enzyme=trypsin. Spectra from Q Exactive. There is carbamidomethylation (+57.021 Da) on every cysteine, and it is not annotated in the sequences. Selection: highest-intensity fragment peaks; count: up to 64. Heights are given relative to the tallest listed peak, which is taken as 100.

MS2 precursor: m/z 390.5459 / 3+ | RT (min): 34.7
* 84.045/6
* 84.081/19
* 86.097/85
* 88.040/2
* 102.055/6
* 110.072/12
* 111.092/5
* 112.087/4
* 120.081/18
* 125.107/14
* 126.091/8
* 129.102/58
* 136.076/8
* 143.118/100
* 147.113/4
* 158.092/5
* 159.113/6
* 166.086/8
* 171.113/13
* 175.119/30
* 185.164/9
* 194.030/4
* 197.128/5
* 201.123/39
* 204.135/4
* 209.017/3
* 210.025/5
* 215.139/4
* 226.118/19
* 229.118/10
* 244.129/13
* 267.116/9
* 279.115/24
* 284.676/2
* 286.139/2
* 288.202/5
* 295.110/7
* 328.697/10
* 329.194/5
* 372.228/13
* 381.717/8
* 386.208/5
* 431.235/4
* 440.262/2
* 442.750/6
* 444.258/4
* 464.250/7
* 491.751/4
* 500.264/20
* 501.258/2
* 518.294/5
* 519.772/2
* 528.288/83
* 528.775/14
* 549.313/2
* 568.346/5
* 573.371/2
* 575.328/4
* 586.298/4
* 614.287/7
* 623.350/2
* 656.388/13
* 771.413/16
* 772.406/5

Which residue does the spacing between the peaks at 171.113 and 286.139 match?
The spacing comes out at 115.026. That corresponds to aspartate (D), residue mass 115.027.

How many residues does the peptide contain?
The peptide is 11 residues long.

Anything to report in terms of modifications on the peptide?
No, nothing to report.

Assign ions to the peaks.
ion	m/z
immonium K-17	84.081
immonium L/I	86.097
immonium D	88.040
immonium R-17	112.087
a2	143.118
y1-17	158.092
b2	171.113
y1	175.119
int. ID-28	201.123
int. ID	229.118
int. DK	244.129
b3	286.139
y6^2	328.697
y7^2	386.208
y4	431.235
y8^2	442.750
y9-17^2	491.751
y9^2	500.264
y5	528.288
y6	656.388
y7	771.413

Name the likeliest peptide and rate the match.
#1 GIDLDKPNAAR	very high

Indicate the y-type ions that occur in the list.
y1, y4, y5, y6, y7, y8 and y9.

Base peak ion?
The identity of the m/z 143.118 peak is a2: the first 2 residues (GI), charge 1+, minus CO.